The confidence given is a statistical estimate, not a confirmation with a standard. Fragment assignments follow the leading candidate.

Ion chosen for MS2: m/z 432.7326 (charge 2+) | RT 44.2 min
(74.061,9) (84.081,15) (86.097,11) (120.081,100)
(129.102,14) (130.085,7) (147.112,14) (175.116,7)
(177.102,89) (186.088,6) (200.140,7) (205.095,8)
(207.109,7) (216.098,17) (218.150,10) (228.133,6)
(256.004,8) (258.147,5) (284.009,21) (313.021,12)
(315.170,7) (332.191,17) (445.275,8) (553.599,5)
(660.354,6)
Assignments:
147.112: y1
218.150: y2
332.191: y3
445.275: y4
205.095: b2
129.102: y1-H2O
130.085: y1-NH3
200.140: y2-H2O
177.102: a2
186.088: int(NA)
216.098: int(TN)
228.133: int(NI)
74.061: T immonium
84.081: K-NH3 immonium
86.097: L/I immonium
120.081: F immonium
Proposed peptides:
1) GFTNINAK	99%
PTMs: none
Chemical formula: C38H61N11O12
Calculated monoisotopic mass: 863.4501 Da
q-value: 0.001
Protein: Large ribosomal subunit protein uL15 (rplO, Q04ML7)
Position in protein: 65-72

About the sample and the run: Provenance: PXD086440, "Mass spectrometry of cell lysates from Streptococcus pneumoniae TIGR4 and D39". The study's record names Streptococcus pneumoniae TIGR4 and Streptococcus pneumoniae D39. Cell lysates of Streptococcus pneumoniae strains TIGR4, a TIGR4 prp deletion mutant and D39 were fractionated by size-exclusion chromatography to identify an unknown protease. Protein bands from SDS-PAGE of the collected fractions were excised and identified by LC-MS/MS. The peptides result from digestion with trypsin. These spectra were measured on Q Exactive HF.